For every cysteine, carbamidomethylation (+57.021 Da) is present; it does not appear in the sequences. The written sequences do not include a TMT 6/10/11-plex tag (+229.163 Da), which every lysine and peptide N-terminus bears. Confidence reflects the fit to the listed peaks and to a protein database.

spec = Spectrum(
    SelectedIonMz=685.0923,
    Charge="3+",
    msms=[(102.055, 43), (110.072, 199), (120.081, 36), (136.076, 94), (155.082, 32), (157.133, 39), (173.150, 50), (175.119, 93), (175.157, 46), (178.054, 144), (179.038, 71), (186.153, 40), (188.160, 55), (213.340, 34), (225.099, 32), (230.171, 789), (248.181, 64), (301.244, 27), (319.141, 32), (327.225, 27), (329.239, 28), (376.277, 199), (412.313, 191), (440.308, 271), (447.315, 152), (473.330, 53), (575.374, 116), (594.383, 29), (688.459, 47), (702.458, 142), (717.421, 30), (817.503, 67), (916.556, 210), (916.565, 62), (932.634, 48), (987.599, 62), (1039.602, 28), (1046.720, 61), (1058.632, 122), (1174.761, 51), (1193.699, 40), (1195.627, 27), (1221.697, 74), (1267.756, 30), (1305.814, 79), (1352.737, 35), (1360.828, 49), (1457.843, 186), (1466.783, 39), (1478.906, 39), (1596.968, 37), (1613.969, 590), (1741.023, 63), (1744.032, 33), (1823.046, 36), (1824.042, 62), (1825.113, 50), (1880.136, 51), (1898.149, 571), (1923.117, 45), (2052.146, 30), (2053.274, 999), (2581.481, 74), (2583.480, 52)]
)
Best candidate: PLPGVGEELKQAK
Confidence: confident
Mods: only the fixed ones | Calculated mass: 2052.2552 Da | Intensity explained: 50% | Bonds covered: 9 of 12 | Protein match: S-adenosylhomocysteine hydrolase-like protein 1 (AHCYL1, O43865) | Residues: 8-20 | Taxon: Homo sapiens | Specificity: one end was not made by the enzyme
Assignments: 2053.274 (parent), 230.171 (intact tag), 1613.969 (y11), 440.308 (b2), 376.277 (y1), 412.313 (a2), 447.315 (y2), 575.374 (y3), 1174.761 (y6), 1360.828 (y8), 932.634 (y4), 102.055 (imm E), 1478.906 (b10), 594.383 (b4), 327.225 (b1)

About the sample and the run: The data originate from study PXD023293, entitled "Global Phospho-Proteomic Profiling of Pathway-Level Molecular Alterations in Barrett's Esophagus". The sample under study is from Homo sapiens. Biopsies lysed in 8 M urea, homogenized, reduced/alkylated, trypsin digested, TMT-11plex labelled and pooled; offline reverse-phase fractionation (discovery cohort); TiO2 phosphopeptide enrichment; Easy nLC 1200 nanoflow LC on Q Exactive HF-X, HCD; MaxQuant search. Cleaved with trypsin. Measurements were performed with Q Exactive HF-X as the instrument. Note that fragments of known charge are reported as if singly charged.